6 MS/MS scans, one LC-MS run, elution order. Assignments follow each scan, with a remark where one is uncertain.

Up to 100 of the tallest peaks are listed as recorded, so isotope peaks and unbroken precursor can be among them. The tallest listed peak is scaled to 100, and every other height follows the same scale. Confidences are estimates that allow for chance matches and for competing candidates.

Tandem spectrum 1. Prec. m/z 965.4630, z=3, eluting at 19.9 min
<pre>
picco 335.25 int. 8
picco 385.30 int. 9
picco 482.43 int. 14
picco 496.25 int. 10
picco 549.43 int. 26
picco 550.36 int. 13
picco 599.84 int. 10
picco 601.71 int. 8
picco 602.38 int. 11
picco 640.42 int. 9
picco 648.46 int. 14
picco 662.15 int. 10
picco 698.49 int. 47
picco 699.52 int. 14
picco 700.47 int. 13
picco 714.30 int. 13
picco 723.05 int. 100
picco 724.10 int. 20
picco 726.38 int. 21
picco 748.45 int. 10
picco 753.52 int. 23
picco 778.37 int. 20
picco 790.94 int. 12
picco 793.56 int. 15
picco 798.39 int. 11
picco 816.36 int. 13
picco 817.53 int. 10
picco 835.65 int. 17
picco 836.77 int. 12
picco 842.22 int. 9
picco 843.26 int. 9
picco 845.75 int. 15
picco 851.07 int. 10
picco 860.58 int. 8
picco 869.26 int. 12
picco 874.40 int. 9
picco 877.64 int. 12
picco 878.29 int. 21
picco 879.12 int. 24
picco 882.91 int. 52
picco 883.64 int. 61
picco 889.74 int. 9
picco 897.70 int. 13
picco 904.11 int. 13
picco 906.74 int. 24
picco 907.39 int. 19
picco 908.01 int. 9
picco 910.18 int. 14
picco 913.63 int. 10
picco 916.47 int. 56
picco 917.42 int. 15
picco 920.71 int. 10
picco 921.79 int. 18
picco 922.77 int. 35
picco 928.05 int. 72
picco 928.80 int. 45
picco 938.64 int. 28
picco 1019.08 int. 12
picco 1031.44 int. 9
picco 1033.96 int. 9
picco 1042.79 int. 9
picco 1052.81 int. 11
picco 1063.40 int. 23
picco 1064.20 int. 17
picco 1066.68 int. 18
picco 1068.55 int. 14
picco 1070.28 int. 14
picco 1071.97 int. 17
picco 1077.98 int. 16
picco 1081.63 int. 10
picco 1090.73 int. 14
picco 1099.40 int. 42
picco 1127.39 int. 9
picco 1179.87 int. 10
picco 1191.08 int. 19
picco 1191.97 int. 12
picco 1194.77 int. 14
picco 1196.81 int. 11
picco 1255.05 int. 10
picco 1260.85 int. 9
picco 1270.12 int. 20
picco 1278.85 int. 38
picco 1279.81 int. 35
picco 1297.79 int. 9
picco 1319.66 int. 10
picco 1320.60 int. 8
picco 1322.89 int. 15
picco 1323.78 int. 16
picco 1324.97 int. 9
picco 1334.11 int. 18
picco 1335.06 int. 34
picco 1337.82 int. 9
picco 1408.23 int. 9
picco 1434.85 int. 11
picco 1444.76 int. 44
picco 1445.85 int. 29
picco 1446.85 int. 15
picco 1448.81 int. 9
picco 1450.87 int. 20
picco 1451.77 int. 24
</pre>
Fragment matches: y6 = 698.49, y7 +H = 835.65, y12 = 1444.76, y12^2+ = 723.05, y14^2+ +QQ = 851.07, y22^2+ = 1278.85, y24^3+ +PQ = 928.05, b7 = 753.52, b9 +GQ = 938.64, b10 +Q = 1066.68, b11 +Q = 1194.77, b12^2+ +Q = 662.15, b13 +Q = 1450.87, b19^2+ = 1099.40, b23^2+ = 1323.78, b23^3+ = 882.91, b8-NH3 = 793.56, y8^2+ or y12^3+ = 482.43, y6 isotope = 699.52, y12 isotope = 1445.85
Top candidate: IPQGTQQGQQQQQPQQQQHPSQHVM
Confidence in the match: very strong
Next best: none
Precursor error: +1.2 ppm
Order taken from the database: P2-Q3, G4-Q7, G8-Q9, P14-Q18, P20-H23, V24-M25

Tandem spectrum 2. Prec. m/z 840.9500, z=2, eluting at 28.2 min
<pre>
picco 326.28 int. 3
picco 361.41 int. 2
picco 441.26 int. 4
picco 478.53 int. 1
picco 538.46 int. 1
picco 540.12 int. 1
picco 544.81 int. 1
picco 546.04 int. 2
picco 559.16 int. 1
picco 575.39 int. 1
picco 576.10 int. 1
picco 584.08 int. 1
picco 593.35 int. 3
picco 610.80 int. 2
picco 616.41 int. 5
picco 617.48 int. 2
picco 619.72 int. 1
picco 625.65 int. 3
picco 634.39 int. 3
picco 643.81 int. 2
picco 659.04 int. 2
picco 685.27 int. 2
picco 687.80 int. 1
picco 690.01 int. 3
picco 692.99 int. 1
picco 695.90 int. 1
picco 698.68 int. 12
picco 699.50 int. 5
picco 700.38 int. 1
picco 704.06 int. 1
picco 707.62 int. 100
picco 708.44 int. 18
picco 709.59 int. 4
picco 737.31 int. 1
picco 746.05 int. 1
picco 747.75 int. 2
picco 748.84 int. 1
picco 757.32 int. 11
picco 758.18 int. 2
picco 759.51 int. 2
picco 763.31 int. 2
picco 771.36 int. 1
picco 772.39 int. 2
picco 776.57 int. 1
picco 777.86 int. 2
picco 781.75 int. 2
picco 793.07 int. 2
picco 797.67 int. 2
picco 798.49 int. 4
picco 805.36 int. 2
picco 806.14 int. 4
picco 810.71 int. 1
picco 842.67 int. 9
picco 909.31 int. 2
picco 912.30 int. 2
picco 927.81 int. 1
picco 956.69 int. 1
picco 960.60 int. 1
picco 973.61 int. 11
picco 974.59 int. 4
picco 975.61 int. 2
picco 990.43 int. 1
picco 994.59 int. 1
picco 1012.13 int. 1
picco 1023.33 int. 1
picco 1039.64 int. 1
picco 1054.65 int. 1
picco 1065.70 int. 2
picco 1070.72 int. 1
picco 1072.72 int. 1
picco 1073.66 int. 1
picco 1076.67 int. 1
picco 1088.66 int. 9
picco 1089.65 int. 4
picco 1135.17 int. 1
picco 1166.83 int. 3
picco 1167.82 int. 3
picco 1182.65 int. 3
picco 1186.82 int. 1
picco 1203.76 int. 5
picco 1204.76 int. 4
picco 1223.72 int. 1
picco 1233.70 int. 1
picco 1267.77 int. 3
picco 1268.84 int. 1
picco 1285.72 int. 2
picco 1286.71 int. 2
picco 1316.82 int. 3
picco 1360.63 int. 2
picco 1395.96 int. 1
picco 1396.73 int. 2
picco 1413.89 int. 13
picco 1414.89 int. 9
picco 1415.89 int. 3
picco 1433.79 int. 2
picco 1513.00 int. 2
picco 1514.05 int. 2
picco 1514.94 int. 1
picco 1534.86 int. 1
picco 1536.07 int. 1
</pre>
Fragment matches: y6 = 616.41, y9 +SNR = 973.61, y10 +D = 1088.66, y11 +D = 1203.76, y12 +L = 1316.82, y12^2+ = 659.04, y13 +P = 1413.89, y13^2+ = 707.62, y14^2+ +V = 757.32, b7 = 708.44, y13-NH3 = 1396.73, y13-H2O^2+ = 698.68, y6 isotope = 617.48, b7 isotope = 709.59, y9 isotope = 974.59, y10 isotope = 1089.65, y11 isotope = 1204.76, y13 isotope = 1414.89
Top candidate: APVPLDDSNRPASLTK
Confidence in the match: very strong
Next best: none
Precursor error: +0.7 ppm
Order taken from the database: A1-P2, S8-R10, P11-K16

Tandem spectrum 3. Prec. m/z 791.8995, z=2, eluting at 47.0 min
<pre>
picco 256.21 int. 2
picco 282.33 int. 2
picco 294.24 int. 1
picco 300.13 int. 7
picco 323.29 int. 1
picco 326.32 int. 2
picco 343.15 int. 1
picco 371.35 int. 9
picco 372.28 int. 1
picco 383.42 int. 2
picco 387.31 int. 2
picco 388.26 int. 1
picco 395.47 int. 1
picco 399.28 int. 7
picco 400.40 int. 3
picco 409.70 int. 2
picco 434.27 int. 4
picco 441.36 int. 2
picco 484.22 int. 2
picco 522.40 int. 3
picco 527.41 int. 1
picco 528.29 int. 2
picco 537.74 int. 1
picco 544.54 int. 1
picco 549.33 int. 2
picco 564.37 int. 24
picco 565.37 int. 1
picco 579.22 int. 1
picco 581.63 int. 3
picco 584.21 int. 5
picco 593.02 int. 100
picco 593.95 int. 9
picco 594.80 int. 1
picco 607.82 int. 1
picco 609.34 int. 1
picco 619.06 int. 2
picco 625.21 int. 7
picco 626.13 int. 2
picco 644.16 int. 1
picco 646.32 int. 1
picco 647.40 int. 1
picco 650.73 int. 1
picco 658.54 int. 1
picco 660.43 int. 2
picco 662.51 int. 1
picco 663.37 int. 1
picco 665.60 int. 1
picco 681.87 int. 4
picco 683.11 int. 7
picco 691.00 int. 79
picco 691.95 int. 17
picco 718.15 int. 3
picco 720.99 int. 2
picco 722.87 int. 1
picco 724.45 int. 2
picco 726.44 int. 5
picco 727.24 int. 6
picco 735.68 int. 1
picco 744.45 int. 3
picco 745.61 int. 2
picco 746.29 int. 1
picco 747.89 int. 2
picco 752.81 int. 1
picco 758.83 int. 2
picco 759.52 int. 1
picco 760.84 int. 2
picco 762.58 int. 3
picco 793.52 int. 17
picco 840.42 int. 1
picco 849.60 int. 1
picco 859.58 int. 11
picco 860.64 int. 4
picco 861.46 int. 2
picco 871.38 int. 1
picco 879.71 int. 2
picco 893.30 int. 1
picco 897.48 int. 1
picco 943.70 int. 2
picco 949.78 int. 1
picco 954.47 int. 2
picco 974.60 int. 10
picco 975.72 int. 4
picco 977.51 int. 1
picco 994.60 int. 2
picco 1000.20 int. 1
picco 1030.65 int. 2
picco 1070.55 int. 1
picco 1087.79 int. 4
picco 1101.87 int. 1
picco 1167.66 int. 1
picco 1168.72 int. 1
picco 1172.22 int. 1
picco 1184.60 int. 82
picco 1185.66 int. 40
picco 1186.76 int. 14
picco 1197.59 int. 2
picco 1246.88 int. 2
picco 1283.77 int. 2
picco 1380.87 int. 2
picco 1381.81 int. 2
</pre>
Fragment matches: y4 = 387.31, y7 +SNR = 744.45, y8 +D = 859.58, y9 +D = 974.60, y10 +L = 1087.79, y11 +P = 1184.60, y11^2+ = 593.02, y13 +PV = 1380.87, y13^2+ = 691.00, b3 +MAP = 300.13, b4 +V = 399.28, b7 +PLD = 724.45, a4 = 371.35, a6 = 581.63, y7 isotope = 745.61, y8 isotope = 860.64, y9 isotope = 975.72, y11 isotope = 1185.66, y13 isotope = 1381.81
Top candidate: MAPVPLDDSNRPASL
Confidence in the match: very strong
Next best: none
Precursor error: +1.5 ppm
Order taken from the database: M1-A2, S9-R11, P12-L15

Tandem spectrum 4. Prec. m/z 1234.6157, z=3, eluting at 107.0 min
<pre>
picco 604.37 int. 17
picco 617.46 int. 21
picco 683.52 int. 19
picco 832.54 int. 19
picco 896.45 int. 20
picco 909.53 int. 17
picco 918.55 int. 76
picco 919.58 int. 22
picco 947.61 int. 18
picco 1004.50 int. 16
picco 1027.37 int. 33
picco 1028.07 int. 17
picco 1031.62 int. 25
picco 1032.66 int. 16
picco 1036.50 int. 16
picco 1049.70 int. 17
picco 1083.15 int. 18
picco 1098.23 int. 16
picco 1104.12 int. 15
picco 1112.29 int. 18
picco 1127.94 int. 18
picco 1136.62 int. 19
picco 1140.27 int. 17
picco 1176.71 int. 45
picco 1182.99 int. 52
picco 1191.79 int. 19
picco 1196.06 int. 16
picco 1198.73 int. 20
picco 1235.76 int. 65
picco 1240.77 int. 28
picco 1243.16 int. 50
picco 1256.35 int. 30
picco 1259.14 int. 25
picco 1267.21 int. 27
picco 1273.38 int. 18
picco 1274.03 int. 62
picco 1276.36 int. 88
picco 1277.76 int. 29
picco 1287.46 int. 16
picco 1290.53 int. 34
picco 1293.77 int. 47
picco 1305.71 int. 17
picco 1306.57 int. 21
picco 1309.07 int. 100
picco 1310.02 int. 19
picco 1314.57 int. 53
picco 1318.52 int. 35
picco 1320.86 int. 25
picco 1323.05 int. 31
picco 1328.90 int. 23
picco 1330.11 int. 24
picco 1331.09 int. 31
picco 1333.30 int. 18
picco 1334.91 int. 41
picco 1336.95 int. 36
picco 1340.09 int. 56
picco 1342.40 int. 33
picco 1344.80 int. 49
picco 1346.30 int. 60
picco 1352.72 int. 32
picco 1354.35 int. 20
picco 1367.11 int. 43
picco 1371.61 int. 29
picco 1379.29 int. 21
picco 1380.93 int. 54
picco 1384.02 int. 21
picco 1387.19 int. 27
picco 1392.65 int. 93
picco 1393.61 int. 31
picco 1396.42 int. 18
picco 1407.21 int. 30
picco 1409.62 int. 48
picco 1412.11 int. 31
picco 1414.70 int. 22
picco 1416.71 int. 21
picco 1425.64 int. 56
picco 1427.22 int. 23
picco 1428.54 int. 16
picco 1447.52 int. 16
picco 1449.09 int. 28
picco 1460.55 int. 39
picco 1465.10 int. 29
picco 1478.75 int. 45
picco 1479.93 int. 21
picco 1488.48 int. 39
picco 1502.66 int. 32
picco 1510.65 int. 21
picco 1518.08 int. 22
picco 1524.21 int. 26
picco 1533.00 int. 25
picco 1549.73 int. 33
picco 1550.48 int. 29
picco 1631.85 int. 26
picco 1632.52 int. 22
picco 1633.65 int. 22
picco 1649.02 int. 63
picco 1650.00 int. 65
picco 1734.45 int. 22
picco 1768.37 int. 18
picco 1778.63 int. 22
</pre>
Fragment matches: y5 = 604.37, y9 = 918.55, y10 +I = 1031.62, y19^2+ = 1027.37, y26^2+ = 1414.70, b13 = 1478.75, b15 +AV = 1649.02, b25^2+ = 1392.65, b27^2+ +SG = 1465.10, b33^2+ = 1778.63, b15-NH3 = 1631.85, b25-H2O^2+ = 1384.02, a9 = 947.61, b29^2+ or b14 = 1549.73, y9 isotope = 919.58, y10 isotope = 1032.66, b13 isotope = 1479.93, b15 isotope = 1650.00
Top candidate: AAIQTFQNTYQVLAVTFNDTSDQ[Deamidated]IISGGIDNDIK
Confidence in the match: very weak
Next best: AAIQTFQNTYQVLAVTFN[Deamidated]DTSDQIISGGIDNDIK, very weak; AAIQTFQN[Deamidated]TYQVLAVTFNDTSDQIISGGIDNDIK, very weak
The fragments leave the site open.

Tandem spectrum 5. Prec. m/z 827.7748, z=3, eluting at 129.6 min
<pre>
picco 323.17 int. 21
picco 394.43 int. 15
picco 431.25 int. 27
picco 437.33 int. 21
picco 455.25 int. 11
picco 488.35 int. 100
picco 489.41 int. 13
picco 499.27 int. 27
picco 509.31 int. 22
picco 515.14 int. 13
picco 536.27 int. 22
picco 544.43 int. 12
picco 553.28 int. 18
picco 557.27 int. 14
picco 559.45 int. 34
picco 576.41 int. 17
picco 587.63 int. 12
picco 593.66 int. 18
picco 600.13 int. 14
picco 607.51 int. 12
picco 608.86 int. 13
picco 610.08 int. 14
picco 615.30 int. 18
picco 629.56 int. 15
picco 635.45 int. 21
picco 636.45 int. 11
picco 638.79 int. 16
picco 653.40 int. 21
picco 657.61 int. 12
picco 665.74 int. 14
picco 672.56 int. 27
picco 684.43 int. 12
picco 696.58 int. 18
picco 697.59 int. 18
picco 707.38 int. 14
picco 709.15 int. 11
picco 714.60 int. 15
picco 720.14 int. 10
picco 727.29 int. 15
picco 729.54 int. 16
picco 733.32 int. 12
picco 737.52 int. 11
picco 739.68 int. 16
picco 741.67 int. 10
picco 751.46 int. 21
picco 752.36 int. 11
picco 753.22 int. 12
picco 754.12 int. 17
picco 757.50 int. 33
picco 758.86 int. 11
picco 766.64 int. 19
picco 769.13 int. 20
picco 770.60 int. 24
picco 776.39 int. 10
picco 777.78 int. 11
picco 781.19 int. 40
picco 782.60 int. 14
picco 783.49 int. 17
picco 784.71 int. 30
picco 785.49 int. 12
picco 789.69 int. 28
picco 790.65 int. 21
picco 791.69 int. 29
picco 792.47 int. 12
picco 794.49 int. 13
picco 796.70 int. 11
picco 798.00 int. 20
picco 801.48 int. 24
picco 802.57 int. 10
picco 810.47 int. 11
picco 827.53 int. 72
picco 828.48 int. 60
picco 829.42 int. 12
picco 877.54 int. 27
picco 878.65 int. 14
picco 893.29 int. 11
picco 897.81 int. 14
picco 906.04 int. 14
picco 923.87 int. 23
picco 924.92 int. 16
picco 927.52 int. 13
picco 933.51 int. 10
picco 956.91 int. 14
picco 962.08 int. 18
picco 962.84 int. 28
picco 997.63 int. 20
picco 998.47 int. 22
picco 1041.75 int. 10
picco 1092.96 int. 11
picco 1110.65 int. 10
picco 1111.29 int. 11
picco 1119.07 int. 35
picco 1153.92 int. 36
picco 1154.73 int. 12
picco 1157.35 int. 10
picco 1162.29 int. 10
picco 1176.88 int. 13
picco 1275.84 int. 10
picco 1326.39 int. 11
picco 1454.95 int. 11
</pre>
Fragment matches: y4 = 431.25, y5 +G = 488.35, y6 +A = 559.45, y7 +L = 672.56, y8 +E = 801.48, b5 = 536.27, b6 +V = 635.45, b8 +LE = 877.54, b14^2+ = 784.71, b17^2+ +LEL = 962.08, b18^2+ +A = 997.63, b21^2+ +GNA = 1119.07, y8-H2O = 783.49, b10 or b22^2+ = 1153.92, y5 isotope = 489.41, b6 isotope = 636.45, y8 isotope = 802.57, b8 isotope = 878.65
Top candidate: VYMAAVLEYLTAEILELAGNAAR
Confidence in the match: very strong
Next best: none
Precursor error: +1.6 ppm
Order taken from the database: V1-A5, L7-E8, Y9-I14, N20-A21, A22-R23

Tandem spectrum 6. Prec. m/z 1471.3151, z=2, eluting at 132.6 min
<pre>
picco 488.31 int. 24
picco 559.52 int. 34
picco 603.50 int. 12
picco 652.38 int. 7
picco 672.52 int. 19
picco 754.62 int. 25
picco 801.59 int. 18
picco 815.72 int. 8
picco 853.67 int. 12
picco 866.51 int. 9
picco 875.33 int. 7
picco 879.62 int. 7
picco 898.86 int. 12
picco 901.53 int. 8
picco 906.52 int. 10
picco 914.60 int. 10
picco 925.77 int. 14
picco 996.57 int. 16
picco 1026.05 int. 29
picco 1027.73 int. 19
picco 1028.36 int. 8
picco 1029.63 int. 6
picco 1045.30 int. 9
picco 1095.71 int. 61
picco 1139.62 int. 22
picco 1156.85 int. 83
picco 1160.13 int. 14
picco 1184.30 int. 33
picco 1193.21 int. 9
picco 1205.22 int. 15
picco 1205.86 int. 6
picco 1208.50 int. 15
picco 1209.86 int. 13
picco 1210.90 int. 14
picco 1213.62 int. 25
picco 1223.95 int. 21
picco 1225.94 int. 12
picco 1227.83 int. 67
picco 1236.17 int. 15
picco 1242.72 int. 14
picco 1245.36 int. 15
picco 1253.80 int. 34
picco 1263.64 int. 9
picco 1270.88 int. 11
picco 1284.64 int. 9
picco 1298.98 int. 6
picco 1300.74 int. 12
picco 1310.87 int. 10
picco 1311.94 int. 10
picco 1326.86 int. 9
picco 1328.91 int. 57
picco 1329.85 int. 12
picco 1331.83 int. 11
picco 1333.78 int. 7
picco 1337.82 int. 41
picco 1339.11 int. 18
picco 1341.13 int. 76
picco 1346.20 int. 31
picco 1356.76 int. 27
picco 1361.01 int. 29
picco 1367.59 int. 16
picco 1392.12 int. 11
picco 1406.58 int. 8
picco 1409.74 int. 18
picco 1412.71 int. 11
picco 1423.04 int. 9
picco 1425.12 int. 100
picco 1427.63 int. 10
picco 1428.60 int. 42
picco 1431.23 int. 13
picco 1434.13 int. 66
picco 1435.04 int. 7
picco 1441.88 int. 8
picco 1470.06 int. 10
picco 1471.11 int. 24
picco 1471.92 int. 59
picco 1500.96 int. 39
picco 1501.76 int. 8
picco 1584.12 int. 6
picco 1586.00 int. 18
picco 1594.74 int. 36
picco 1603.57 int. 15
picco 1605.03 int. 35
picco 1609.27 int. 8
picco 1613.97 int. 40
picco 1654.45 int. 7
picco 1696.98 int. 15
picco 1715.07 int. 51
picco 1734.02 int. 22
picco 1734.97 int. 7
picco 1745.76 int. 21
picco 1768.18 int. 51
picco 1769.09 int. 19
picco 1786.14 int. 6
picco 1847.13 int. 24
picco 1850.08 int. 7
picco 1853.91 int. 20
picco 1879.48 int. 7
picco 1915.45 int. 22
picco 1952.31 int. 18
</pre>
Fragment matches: y5 = 488.31, y6 +A = 559.52, y7 +L = 672.52, y8 +E = 801.59, y9 +L = 914.60, y10 +I = 1027.73, y11 +E = 1156.85, y12 +A = 1227.83, y13 +T = 1328.91, y14 +L = 1441.88, y15 +Y = 1605.03, y16 +E = 1734.02, y17 +L = 1847.13, b10 = 925.77, b11 +A = 996.57, b12 +V = 1095.71, b14 +LE = 1337.82, b15 +Y = 1500.96, b16 +L = 1613.97, b17 +T = 1715.07, b18 +A = 1786.14, y12-H2O = 1209.86, y13-H2O = 1310.87, b17-H2O = 1696.98, b18-H2O = 1768.18, a16 = 1586.00, y13-H2O isotope = 1311.94, y13 isotope = 1329.85, y16 isotope = 1734.97, b18-H2O isotope = 1769.09
Top candidate: [Delta:H(2)C(2)]-VGAGAPVYLAAVLEYLTAEILELAGNAAR
Confidence in the match: strong
Next best: none
Precursor error: +6.7 ppm
Order taken from the database: V1-A10, G25-R29

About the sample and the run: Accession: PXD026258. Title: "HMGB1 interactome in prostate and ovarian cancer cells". Sampled organism(s): Homo sapiens. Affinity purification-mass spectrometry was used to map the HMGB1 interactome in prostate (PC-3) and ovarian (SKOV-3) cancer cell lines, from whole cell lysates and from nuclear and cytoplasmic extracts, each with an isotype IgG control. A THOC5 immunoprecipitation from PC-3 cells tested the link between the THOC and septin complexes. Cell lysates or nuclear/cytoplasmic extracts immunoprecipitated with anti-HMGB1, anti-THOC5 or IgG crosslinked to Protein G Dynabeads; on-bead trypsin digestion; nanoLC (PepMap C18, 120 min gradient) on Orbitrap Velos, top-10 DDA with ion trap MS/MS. Conditions of this sample: material: cancer cells. The protein sample was treated with trypsin for digestion. Fragmentation: CID; instrument: LTQ Orbitrap Velos. MS2 resolution: low (0.5 m/z tolerance).